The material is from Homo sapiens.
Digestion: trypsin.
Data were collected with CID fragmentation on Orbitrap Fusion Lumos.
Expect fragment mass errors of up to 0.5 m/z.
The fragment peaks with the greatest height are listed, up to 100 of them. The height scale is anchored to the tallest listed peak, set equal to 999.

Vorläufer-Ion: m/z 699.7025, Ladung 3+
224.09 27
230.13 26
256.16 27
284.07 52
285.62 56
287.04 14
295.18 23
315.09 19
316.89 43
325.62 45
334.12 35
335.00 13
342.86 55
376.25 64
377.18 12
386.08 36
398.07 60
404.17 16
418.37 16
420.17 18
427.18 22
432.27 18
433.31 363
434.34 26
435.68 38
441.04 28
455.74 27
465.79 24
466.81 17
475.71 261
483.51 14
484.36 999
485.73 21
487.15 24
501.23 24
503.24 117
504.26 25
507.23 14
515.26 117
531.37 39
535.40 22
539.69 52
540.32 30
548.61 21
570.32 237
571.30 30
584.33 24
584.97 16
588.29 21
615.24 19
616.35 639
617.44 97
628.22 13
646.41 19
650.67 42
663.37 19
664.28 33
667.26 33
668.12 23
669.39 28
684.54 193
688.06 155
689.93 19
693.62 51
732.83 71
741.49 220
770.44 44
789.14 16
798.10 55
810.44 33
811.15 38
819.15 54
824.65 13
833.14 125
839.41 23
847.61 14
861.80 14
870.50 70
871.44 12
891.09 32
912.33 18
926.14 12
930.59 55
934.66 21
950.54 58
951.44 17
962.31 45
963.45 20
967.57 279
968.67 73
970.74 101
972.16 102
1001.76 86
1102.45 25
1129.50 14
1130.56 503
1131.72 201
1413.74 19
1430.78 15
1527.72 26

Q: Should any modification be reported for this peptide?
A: Yes. The peptide carries the following: a TMT 6/10/11-plex tag on the N-terminus, carbamidomethylation on C7 and a TMT 6/10/11-plex tag on K15.

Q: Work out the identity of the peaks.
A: {"484.36": "y(6)²⁺", "616.35": "b(4)", "1130.56": "b(9)", "433.31": "y(2)", "967.57": "y(6)", "570.32": "y(3)", "741.49": "y(11)²⁺", "1131.72": "b(9) 13C", "684.54": "y(4) or y(10)-NH3²⁺", "833.14": "b(13)²⁺", "503.24": "b(3)", "617.44": "b(4) 13C", "968.67": "y(6) 13C", "870.50": "y(5)", "950.54": "y(6)-NH3", "930.59": "b(7)", "798.10": "y(12)²⁺", "770.44": "b(6)", "664.28": "y(9)²⁺", "891.09": "y(14)²⁺", "571.30": "y(3) 13C", "1527.72": "b(12)", "434.34": "y(2) 13C", "504.26": "b(3) 13C", "584.33": "y(8)²⁺", "501.23": "b(8)²⁺", "465.79": "b(7)²⁺", "1413.74": "b(11)", "951.44": "y(6)-NH3 13C", "871.44": "y(5) 13C"}

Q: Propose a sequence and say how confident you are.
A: [TMT6plex]-SSVLPGC[Carbamidomethyl]AEPWNHGK[TMT6plex]
ID confidence: 99%

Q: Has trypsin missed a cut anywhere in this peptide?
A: Missed sites: 0.

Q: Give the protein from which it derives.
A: Immunoglobulin heavy constant alpha 1 (IGHA1, P01876), residues 186 to 200.